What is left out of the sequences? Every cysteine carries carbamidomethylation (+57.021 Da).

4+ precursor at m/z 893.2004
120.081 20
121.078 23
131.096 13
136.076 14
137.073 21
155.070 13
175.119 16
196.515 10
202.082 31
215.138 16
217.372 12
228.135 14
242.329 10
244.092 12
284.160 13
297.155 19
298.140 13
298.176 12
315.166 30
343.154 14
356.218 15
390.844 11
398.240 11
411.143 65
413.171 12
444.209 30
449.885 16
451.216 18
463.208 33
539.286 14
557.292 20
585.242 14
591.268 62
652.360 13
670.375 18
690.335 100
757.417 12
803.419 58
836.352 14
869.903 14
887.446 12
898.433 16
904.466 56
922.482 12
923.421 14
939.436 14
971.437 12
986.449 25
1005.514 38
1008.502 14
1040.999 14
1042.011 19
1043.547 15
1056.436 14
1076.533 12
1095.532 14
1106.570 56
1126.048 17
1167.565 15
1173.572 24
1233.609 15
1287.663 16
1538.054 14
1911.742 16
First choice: no confident match

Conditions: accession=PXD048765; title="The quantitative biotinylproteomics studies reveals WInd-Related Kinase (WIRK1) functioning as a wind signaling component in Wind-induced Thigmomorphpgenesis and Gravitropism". Organism(s): Arabidopsis thaliana. Sample conditions: material: aerial parts; treatment: wind 4 m/s for 5 min; genotype: MKK1-TurboID transgenic. Data acquired on Orbitrap Fusion Lumos.